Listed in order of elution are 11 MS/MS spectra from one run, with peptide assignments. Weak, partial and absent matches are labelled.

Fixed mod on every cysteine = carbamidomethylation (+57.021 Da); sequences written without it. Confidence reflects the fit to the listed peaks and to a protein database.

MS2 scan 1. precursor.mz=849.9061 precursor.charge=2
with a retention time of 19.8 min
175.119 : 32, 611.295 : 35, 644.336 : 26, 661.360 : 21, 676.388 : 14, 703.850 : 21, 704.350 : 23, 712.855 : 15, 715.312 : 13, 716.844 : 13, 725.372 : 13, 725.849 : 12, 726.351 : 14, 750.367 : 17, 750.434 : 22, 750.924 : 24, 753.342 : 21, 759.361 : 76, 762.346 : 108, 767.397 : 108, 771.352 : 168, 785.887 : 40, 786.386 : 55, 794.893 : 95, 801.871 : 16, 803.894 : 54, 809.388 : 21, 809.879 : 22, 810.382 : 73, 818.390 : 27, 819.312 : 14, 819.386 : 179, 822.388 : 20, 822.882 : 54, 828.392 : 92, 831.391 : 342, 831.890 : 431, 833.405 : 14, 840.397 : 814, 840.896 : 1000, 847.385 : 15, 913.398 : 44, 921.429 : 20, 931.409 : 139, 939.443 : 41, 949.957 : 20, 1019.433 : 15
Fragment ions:
ion	m/z
y1+	175.119
y4+	611.295
b6+	644.336
y11-H2O++	703.850
y11-H2O++ isotope	704.350
y11++	712.855
y5-NH3+	750.367
b13-H2O++	753.342
b7+	759.361
b13++	762.346
y5+	767.397
p-H2O++	840.397
p-NH3++	840.896
b9-H2O+	913.398
y7-H2O+	921.429
b9+	931.409
y7+	939.443
Proposed sequence: GSETLRDGDRYCLR at M+1
Assignment confidence: fairly high, 90%
Calculated monoisotopic mass: 1696.7951 Da
Explained intensity: 57%
Protein match: Obscurin (OBSCN, Q5VST9)

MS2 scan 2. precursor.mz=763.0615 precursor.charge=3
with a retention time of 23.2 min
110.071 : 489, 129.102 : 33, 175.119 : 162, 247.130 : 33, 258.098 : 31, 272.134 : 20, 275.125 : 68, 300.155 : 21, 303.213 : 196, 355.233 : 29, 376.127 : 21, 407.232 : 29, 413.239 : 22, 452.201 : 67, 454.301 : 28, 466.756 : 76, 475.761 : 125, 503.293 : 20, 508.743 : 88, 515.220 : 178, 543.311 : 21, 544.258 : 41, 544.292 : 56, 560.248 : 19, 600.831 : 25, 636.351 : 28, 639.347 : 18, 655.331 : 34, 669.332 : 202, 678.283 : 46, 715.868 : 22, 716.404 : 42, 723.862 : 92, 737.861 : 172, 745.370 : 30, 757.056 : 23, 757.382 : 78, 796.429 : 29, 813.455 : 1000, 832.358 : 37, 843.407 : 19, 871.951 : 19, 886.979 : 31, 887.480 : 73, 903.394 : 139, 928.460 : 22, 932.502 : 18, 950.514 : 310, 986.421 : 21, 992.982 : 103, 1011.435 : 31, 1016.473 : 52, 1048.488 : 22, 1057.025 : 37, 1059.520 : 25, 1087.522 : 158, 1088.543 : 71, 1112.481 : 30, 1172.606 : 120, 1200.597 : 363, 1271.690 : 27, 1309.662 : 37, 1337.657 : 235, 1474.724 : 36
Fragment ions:
ion	m/z
immonium H	110.071
y1+	175.119
internal HH-CO	247.130
b2+	272.134
internal HH	275.125
internal VAE	300.155
y2+	303.213
y7++	407.232
b8++	452.201
y8-H2O++	466.756
y8++	475.761
y4+	503.293
b9++	508.743
b4+	515.220
b10++	544.258
y9++	544.292
y10++	600.831
y11++	636.351
internal PNVAEK	639.347
b12++	669.332
b5+	678.283
y6+	716.404
b13++	737.861
p-H2O+++	757.056
p-NH3+++	757.382
y7-NH3+	796.429
y7+	813.455
b7+	832.358
b15++	843.407
y16++	886.979
b8+	903.394
b17++	928.460
y8-H2O+	932.502
y8+	950.514
b18++	992.982
b9+	1016.473
b19++	1057.025
a10+	1059.520
b10+	1087.522
a11+	1172.606
b11+	1200.597
y11+	1271.690
a12+	1309.662
b12+	1337.657
b13+	1474.724
Proposed sequence: RDQN[Deamidated]YPGAIAIHHPNVAEKR
Assignment confidence: medium, 80%
Other possibilities: RDQ[Deamidated]NYPGAIAIHHPNVAEKR, very low, 20%
Protein match: Protease 1 (P15636)

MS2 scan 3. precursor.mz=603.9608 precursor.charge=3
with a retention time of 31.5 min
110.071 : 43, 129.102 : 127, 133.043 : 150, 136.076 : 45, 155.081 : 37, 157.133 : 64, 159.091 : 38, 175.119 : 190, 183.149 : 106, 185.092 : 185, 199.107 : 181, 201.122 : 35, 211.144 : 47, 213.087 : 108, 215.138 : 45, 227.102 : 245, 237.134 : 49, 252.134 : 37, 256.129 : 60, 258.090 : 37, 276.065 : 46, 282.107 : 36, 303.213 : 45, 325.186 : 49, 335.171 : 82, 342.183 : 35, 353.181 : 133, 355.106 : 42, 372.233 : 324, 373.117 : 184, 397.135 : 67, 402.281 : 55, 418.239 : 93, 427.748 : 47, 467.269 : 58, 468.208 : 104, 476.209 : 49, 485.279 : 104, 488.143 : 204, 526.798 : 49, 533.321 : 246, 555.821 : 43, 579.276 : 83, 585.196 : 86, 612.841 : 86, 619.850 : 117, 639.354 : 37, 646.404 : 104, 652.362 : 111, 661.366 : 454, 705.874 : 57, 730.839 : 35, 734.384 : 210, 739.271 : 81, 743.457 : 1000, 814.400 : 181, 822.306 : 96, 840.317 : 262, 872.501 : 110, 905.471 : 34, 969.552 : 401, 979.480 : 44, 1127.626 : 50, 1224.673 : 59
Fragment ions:
ion	m/z
immonium C(cam)	133.043
internal PG	155.081
y1+	175.119
internal PI-CO	183.149
a2+	185.092
internal TP	199.107
internal PI	211.144
b2+	213.087
internal PE	227.102
internal PPG	252.134
internal PGT	256.129
internal PC	258.090
internal CD	276.065
y2+	303.213
internal PIM	342.183
internal PPGT	353.181
b3-H2O+	355.106
y6++	372.233
b3+	373.117
y3+	402.281
y7-H2O++	427.748
y8++	485.279
b4+	488.143
y9-H2O++	526.798
y4+	533.321
internal PPGTPE	579.276
b5+	585.196
y11++	612.841
y5+	646.404
y12-H2O++	652.362
y12++	661.366
b7+	739.271
y6+	743.457
b8-H2O+	822.306
b8+	840.317
y7+	872.501
y8+	969.552
y10+	1127.626
y11+	1224.673
Proposed sequence: DPCDPPGTPEPIMVKR at M+1
Assignment confidence: high, 98%
Calculated monoisotopic mass: 1807.8597 Da
Explained intensity: 77%
Protein match: Titin (TTN, Q8WZ42)

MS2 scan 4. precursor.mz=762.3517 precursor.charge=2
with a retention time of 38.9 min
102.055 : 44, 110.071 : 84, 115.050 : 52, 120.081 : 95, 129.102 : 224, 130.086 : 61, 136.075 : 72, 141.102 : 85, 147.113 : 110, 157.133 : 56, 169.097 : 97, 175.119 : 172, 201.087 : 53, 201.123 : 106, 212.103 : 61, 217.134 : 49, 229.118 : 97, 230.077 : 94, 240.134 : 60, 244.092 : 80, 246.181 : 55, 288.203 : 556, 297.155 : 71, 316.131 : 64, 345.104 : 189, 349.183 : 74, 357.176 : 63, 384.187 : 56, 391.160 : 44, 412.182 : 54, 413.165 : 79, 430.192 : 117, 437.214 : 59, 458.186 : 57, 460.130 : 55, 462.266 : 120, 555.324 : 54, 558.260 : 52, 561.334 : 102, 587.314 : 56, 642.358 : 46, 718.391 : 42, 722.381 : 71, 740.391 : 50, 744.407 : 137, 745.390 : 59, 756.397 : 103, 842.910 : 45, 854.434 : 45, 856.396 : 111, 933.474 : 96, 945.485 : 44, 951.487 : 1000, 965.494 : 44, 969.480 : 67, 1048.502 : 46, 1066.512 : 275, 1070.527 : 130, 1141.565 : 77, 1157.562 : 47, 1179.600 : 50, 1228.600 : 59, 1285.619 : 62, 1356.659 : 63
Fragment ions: no ion series assigned
Proposed sequence: unassigned

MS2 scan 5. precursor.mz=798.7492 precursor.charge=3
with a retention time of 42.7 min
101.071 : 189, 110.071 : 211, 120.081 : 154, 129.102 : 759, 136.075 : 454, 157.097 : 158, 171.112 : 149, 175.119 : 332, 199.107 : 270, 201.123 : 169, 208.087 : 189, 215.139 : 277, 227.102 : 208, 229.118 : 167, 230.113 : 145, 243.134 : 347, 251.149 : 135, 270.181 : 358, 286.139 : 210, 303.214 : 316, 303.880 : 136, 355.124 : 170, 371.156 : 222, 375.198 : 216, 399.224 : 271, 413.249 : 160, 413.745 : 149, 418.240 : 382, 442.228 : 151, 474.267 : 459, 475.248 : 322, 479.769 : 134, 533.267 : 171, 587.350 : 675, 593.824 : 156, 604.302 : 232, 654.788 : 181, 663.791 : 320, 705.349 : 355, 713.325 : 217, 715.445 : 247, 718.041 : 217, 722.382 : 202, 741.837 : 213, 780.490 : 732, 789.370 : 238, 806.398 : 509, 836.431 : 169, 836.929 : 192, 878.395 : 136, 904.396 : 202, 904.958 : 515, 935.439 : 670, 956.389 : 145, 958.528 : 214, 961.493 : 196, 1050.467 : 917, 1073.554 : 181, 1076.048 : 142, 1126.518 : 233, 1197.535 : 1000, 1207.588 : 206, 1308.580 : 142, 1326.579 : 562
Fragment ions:
ion	m/z
immonium Q	101.071
immonium H	110.071
y1+	175.119
a2+	215.139
b2+	243.134
y3+	375.198
y7-H2O++	413.249
y7-NH3++	413.745
b7++	418.240
y4+	474.267
y8++	479.769
y5+	587.350
y10++	593.824
b10++	604.302
b6-NH3+	705.349
y6+	715.445
b6+	722.382
y14++	836.431
y14++ isotope	836.929
y15++	904.958
y8+	958.528
y16++	961.493
y9+	1073.554
y18++	1076.048
b10+	1207.588
Proposed sequence: LETQLHLEQDLDDQKIVAER at M+1
Assignment confidence: high, 99%
Calculated monoisotopic mass: 2392.2234 Da
Explained intensity: 35%
Protein match: Dystonin (DST, Q03001)

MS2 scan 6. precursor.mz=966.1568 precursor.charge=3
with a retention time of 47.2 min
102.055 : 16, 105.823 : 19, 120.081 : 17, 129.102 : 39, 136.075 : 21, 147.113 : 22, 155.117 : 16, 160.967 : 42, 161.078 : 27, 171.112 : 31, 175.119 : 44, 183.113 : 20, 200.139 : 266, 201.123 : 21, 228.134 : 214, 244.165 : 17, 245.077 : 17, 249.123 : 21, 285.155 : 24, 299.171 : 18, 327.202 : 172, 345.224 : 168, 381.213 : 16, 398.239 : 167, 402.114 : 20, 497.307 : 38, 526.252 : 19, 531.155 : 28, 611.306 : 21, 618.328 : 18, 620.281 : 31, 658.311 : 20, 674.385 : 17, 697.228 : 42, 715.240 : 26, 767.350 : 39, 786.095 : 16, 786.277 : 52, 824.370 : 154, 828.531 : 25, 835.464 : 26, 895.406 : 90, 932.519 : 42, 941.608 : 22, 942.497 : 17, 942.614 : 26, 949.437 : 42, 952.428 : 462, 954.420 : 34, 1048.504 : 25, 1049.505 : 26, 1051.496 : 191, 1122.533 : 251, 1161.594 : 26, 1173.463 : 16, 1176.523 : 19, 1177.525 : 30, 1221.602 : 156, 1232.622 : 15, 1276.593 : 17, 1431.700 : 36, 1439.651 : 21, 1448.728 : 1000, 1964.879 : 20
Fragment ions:
ion	m/z
immonium E	102.055
y1+	175.119
b2-H2O+	183.113
b2+	201.123
b4-H2O+	381.213
y8++	526.252
y10++	611.306
y8+	1051.496
y9+	1122.533
y20++	1161.594
y10+	1221.602
Proposed sequence: LSTPSSLSSSQEILKDVAEMKEDLMR at M+2
Assignment confidence: low, 60%

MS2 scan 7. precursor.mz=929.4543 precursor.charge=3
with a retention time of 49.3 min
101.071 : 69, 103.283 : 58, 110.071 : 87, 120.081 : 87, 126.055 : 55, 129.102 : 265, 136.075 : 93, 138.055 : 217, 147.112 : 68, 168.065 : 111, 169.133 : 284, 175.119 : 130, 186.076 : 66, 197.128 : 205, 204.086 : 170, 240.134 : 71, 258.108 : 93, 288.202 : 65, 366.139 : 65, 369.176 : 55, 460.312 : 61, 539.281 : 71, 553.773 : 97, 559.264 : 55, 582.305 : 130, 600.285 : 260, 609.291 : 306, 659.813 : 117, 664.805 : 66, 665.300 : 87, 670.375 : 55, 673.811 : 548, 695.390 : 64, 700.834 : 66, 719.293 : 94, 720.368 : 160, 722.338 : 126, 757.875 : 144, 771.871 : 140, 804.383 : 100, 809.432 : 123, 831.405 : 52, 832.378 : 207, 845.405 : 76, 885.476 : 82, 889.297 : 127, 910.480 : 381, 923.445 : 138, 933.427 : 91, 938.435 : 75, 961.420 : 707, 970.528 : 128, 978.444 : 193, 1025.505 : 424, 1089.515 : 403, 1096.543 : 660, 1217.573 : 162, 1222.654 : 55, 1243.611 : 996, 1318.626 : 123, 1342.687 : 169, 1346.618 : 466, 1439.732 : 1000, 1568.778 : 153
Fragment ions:
ion	m/z
immonium Q	101.071
immonium F	120.081
immonium Y	136.075
internal PV-CO	169.133
y1+	175.119
internal PV	197.128
internal QE	258.108
y2+	288.202
b4+	559.264
y4+	582.305
b9-H2O++	600.285
b9++	609.291
b10-H2O++	664.805
b10-NH3++	665.300
b10++	673.811
y5+	695.390
b5+	719.293
y12++	720.368
b11++	722.338
b12++	771.871
a6+	804.383
y6+	809.432
b6+	832.378
b13++	845.405
y7+	910.480
p-NH3+++	923.445
a7+	933.427
b15++	938.435
b7+	961.420
y8+	1025.505
b8+	1089.515
y9+	1096.543
b9+	1217.573
y10+	1243.611
a10+	1318.626
y11+	1342.687
b10+	1346.618
y12+	1439.732
y13+	1568.778
Proposed sequence: LCRECLEKQEPVFADTNIYMLR at M+1
Assignment confidence: high, 99%
Calculated monoisotopic mass: 2784.3397 Da
Explained intensity: 79%
Protein match: Histone-lysine N-methyltransferase SMYD1 (SMYD1, Q8NB12)

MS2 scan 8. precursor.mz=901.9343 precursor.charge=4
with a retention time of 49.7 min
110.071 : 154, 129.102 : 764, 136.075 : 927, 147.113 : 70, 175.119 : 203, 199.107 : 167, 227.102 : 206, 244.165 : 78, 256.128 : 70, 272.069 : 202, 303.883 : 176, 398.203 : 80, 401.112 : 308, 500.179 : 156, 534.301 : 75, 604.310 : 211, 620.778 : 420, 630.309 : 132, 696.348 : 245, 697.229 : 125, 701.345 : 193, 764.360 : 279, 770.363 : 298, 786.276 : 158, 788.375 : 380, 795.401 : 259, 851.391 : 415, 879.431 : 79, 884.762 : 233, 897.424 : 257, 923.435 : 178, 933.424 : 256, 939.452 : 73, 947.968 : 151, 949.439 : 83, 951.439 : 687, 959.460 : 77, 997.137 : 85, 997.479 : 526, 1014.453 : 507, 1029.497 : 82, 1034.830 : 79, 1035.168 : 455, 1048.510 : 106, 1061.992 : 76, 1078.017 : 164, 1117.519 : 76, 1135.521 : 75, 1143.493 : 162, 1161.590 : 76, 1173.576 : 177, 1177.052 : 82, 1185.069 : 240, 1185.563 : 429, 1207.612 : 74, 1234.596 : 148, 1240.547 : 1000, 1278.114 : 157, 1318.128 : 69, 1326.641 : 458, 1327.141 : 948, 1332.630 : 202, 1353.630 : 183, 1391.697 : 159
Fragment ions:
ion	m/z
immonium H	110.071
immonium Y	136.075
y1+	175.119
b4-NH3++	199.107
internal PE	227.102
internal PSVN	398.203
y10++	620.778
b6+	630.309
b7+	701.345
y6+	764.360
b8-H2O+	770.363
b8+	788.375
y7+	851.391
y14++	879.431
y22+++	884.762
b9-H2O+	933.424
y15-NH3++	939.452
y15++	947.968
b9+	951.439
y8+	1014.453
b11-H2O+	1117.519
b11+	1135.521
y9+	1143.493
b21-NH3++	1173.576
y19++	1185.069
y19++ isotope	1185.563
b12+	1234.596
y10+	1240.547
y21++	1278.114
y22-NH3++	1318.128
y22++	1326.641
y22++ isotope	1327.141
y11+	1353.630
Proposed sequence: KVDATDASYPSVNTCVHYLKLPEYSSEEIMR at M+2
Assignment confidence: high, 99%
Calculated monoisotopic mass: 3601.7069 Da
Explained intensity: 64%
Protein match: E3 ubiquitin-protein ligase HECTD1 (HECTD1, Q9ULT8)

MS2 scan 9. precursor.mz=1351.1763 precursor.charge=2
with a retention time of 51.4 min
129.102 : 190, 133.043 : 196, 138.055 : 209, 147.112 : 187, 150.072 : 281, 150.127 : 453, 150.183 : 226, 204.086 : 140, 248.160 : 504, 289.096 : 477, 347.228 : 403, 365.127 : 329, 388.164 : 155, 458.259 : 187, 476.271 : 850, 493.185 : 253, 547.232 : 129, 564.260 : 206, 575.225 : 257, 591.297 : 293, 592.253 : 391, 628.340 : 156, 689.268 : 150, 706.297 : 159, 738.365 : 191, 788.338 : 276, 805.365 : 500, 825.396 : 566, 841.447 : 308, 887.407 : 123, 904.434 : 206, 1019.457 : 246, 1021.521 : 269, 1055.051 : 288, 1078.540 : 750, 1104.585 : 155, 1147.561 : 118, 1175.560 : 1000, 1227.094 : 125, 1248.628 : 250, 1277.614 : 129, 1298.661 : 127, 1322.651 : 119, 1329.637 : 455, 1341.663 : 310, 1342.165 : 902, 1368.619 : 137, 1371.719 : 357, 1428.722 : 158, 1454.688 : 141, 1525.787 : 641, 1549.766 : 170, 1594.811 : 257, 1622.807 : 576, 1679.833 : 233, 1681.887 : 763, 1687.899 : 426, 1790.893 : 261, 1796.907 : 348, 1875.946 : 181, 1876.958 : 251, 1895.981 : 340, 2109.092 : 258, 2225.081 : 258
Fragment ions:
ion	m/z
y1-H2O+	129.102
immonium C(cam)	133.043
y1+	147.112
y2+	248.160
internal CQ	289.096
y3+	347.228
b3+	365.127
internal CQV	388.164
y4-H2O+	458.259
y4+	476.271
b4+	493.185
a5+	564.260
b5-NH3+	575.225
y5+	591.297
b5+	592.253
b6-NH3+	689.268
b6+	706.297
y6+	738.365
b7-NH3+	788.338
b7+	805.365
y7+	825.396
y16++	841.447
b8-NH3+	887.407
b8+	904.434
b9+	1019.457
y9+	1021.521
y20++	1055.051
y10+	1078.540
y21++	1104.585
a10+	1147.561
b10+	1175.560
b23++	1227.094
y23++	1248.628
b24++	1277.614
b12+	1329.637
p-H2O++	1341.663
p-NH3++	1342.165
y13+	1371.719
y14+	1428.722
y15+	1525.787
a15+	1594.811
b15+	1622.807
b16+	1679.833
y16+	1681.887
y17+	1796.907
b18+	1875.946
b18+ isotope	1876.958
y18+	1895.981
y20+	2109.092
b21+	2225.081
Proposed sequence: GFCQVNVVDRPGPPVGPVSFDEVTK at M+1
Assignment confidence: high, 99%
Calculated monoisotopic mass: 2699.3377 Da
Explained intensity: 85%
Protein match: Titin (TTN, Q8WZ42)

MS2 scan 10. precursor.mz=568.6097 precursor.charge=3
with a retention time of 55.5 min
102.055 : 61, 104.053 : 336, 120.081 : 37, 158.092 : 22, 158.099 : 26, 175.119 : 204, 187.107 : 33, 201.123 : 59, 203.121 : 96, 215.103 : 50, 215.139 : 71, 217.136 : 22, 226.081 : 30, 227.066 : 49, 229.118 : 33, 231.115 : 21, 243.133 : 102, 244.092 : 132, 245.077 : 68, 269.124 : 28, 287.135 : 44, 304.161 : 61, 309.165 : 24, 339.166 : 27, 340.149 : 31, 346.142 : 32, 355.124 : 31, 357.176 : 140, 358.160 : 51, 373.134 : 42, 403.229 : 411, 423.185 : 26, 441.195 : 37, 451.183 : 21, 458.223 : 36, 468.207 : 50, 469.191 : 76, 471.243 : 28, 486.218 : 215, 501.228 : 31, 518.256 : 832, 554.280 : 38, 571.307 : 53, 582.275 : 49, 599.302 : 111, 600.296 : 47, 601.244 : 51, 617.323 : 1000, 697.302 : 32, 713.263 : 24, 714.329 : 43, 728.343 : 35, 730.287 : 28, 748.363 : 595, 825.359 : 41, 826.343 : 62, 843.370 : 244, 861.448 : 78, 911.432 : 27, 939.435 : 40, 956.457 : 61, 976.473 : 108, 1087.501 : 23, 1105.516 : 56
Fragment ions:
ion	m/z
immonium E	102.055
immonium M	104.053
y1-NH3+	158.092
y1+	175.119
internal VD-CO	187.107
internal DL-CO	201.123
internal MV-CO	203.121
internal VD	215.103
a2+	215.139
internal ED-H2O	227.066
internal DL	229.118
internal MV	231.115
b2+	243.133
internal Q[Deamidated]N	244.092
internal ED	245.077
y2-NH3+	287.135
y2+	304.161
y5++	309.165
b3-H2O+	339.166
b3-NH3+	340.149
internal MVD	346.142
internal Q[Deamidated]NE-H2O	355.124
b3+	357.176
internal IED	358.160
internal Q[Deamidated]NE	373.134
y3+	403.229
a4+	458.223
b4-H2O+	468.207
b4-NH3+	469.191
internal IEDL	471.243
b4+	486.218
y4-NH3+	501.228
y4+	518.256
a5+	571.307
b5-NH3+	582.275
b5+	599.302
y5-NH3+	600.296
y5+	617.323
b6+	728.343
y6+	748.363
b7-H2O+	825.359
b7-NH3+	826.343
b7+	843.370
y7+	861.448
b8-NH3+	939.435
b8+	956.457
y8+	976.473
b9+	1087.501
y9+	1105.516
Proposed sequence: LQ[Deamidated]NEIEDLMVDVER
Assignment confidence: high, 98%
Calculated monoisotopic mass: 1702.8084 Da
Explained intensity: 93%

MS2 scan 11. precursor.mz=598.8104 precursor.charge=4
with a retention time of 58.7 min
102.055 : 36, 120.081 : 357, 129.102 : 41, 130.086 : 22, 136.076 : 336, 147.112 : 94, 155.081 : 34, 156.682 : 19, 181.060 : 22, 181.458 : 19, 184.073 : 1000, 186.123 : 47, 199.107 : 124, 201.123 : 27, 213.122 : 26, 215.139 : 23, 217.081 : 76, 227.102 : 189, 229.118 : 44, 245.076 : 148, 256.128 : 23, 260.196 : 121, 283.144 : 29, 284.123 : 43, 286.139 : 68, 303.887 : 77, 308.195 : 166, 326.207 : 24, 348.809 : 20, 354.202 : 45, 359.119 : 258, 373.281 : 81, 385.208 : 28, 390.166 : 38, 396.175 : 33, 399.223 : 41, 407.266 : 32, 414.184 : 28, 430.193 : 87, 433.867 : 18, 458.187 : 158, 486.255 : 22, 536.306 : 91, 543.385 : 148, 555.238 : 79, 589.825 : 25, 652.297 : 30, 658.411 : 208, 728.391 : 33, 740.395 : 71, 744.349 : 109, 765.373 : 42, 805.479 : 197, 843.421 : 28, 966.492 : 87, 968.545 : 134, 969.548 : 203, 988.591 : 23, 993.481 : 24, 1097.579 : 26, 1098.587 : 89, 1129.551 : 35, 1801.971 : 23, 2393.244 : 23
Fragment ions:
ion	m/z
immonium E	102.055
immonium F	120.081
y1-H2O+	129.102
y1-NH3+	130.086
immonium Y	136.076
y1+	147.112
internal GP	155.081
internal PE-CO	199.107
internal VE-CO	201.123
a2+	217.081
internal PE	227.102
internal VE	229.118
b2+	245.076
y2+	260.196
internal GPE	284.123
internal DGL	286.139
internal PPI	308.195
b3+	359.119
y3+	373.281
internal PEY	390.166
internal DGLI	399.223
internal VPPI	407.266
a4+	430.193
b4+	458.187
internal PPIVE	536.306
y5+	543.385
b5+	555.238
b6+	652.297
y6+	658.411
b7+	765.373
y7+	805.479
y8+	968.545
y8+ isotope	969.548
b9+	993.481
y9+	1097.579
y9+ isotope	1098.587
Proposed sequence: DENVPPIVEFGPEYFDGLIIK at M+1
Assignment confidence: high, 99%
Calculated monoisotopic mass: 2390.2046 Da
Explained intensity: 66%
Protein match: Titin (TTN, Q8WZ42)

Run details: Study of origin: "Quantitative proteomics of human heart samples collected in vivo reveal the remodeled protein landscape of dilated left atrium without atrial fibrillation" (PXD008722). Sample organism: Homo sapiens. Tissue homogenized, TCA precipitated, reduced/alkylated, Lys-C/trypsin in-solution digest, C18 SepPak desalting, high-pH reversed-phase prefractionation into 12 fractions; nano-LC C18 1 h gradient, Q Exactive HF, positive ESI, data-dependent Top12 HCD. Sample conditions: material: right atrium biopsy; clinical group: mitral valve regurgitation; fraction: 11. Enzymatic digestion was performed using trypsin. Peptide fragmentation: HCD.